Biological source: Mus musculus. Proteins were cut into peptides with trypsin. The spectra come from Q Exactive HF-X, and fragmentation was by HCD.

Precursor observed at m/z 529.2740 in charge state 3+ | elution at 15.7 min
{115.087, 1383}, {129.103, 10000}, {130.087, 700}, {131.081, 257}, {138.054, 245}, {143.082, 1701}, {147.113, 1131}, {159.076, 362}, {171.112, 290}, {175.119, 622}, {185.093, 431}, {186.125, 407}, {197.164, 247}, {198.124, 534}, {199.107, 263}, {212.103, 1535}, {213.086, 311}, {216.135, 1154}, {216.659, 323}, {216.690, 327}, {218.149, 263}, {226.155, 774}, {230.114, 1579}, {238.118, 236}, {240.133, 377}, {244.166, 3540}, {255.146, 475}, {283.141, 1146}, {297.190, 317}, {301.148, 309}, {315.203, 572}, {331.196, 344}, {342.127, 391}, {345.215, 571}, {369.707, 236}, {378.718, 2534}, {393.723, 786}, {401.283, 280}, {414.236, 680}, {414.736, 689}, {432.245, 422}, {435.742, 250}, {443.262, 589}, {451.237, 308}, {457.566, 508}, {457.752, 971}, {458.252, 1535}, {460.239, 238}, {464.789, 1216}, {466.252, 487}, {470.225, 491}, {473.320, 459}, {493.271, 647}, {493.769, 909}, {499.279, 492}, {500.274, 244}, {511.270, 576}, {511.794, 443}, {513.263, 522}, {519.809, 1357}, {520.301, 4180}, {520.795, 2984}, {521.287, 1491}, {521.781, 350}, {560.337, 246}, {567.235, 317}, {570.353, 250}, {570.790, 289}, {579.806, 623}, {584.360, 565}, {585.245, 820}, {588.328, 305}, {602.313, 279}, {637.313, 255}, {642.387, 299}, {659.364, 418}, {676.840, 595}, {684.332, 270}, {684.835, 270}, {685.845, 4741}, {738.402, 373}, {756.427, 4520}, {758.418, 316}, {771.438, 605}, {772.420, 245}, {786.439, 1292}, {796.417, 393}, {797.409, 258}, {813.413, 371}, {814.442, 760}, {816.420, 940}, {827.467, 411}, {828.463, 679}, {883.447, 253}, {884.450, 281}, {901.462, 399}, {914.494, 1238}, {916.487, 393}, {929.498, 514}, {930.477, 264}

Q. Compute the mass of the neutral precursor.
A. Result 1584.800 Da; calc: (m/z − 1.00728) × 3.

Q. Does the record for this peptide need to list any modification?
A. No, nothing to report.

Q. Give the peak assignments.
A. y1-H2O at 129.103; y1-NH3 at 130.087; y1 at 147.113; b2-H2O at 198.124; b2-NH3 at 199.107; b2 at 216.135; y3 at 345.215; y7 2+ at 393.723; y4-H2O at 414.236; y4 at 432.245; y8 2+ at 451.237; y12 3+ at 457.566; y5 at 560.337; y10 2+ at 579.806; y11 2+ at 637.313; y12-H2O 2+ at 676.840; y12 2+ at 685.845; y7 at 786.439; y8-H2O at 883.447; y8-H2O isotope at 884.450; y8 at 901.462

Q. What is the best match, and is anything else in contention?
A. SKPDEKDPEKSPTK
Confidence: highly likely
Also possible: SKPDEKDPEKSTPK - less likely
Further peaks fit a co-eluting peptide: AASAPAKESPK, charge 2, m/z 528.79; its peaks: b2 at 143.082; b3 at 230.114; y2 at 244.166; y3 at 331.196; y4 at 460.239; y7 at 756.427; b9 at 813.413; y8 at 827.467; y9 at 914.494